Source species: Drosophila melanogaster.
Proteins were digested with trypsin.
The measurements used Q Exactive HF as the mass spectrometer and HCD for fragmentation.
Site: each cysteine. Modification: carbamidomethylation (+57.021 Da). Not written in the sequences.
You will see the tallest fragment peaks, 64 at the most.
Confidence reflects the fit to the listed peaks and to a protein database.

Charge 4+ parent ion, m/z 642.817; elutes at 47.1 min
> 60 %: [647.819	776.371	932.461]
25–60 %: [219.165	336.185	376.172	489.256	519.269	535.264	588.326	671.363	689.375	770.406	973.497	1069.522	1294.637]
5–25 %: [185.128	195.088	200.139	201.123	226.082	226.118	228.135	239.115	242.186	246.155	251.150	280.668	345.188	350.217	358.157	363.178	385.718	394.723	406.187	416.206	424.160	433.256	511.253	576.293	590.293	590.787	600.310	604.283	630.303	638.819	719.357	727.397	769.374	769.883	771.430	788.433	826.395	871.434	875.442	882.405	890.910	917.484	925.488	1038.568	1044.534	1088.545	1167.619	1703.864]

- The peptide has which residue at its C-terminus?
  Residue: arginine (R).

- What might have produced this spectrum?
  * THHLVTVENGWPQHGVGAEICAR (prob. 99%)

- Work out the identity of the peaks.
  246.155 y2+ +AR, 406.187 y3+ +C, 519.269 y4+ +I, 719.357 y6+ +AE, 776.371 y7+ +G, 875.442 y8+ +V, 932.461 y9+ +G, 1069.522 y10+ +H, 535.264 y10++, 1294.637 y12+ +PQ, 647.819 y12++, 769.374 y14++ +GW, 826.395 y15++ +N, 890.910 y16++ +E, 239.115 b2+ +TH, 376.172 b3+ +H, 489.256 b4+ +L, 588.326 b5+ +V, 689.375 b6+ +T, 345.188 b6++, 788.433 b7+ +V, 394.723 b7++, 917.484 b8+ +E, 1088.545 b10+ +NG, 195.088 y3-NH3++, 630.303 y5-H2O+, 590.293 y11-H2O++, 590.787 y11-NH3++, 638.819 y12-H2O++, 882.405 y16-NH3++, 358.157 b3-H2O+, 671.363 b6-H2O+, 336.185 b6-H2O++, 385.718 b7-H2O++, 201.123 internal-VT, 226.118 internal-PQ, 228.135 internal-VGA, 251.150 internal-HL, 350.217 internal-HLV, 363.178 internal-PQH

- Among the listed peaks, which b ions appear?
  b2, b3, b4, b5, b6, b7, b8 and b10.

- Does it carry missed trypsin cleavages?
  No.

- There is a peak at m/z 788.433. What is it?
  m/z 788.433 represents b7+, namely the first 7 residues (THHLVTV), charge 1+.